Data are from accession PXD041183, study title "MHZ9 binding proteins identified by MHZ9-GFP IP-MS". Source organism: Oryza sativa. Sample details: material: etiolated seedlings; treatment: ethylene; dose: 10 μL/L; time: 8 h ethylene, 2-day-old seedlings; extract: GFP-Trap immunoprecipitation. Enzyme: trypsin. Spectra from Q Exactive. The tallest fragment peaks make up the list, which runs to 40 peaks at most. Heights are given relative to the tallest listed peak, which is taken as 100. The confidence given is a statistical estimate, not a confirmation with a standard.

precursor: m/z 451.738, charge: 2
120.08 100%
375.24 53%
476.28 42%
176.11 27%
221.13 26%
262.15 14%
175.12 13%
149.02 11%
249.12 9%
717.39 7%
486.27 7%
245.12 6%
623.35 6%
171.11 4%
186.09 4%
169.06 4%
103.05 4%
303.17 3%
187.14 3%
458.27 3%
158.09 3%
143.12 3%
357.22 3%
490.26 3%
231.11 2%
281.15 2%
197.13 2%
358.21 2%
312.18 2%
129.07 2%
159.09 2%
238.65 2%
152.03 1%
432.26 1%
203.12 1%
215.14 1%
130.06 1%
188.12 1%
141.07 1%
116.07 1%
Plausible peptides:
#1 GQGGIDLSR, 99%
Mods: none
Molecular formula: C36H63N13O14
Theoretical neutral mass: 901.4617 Da
Bonds covered: 5 of 8
Residues the ladder does not order: G1-Q2, G3-I5
Identified fragments: 375.24 y(3); 262.15 y(2); 175.12 y(1); 717.39 y(7); 245.12 y(2)-NH3; 186.09 b(2); 169.06 b(2)-NH3; 158.09 a(2); 357.22 y(3)-H2O; 490.26 y(4); 358.21 y(3)-NH3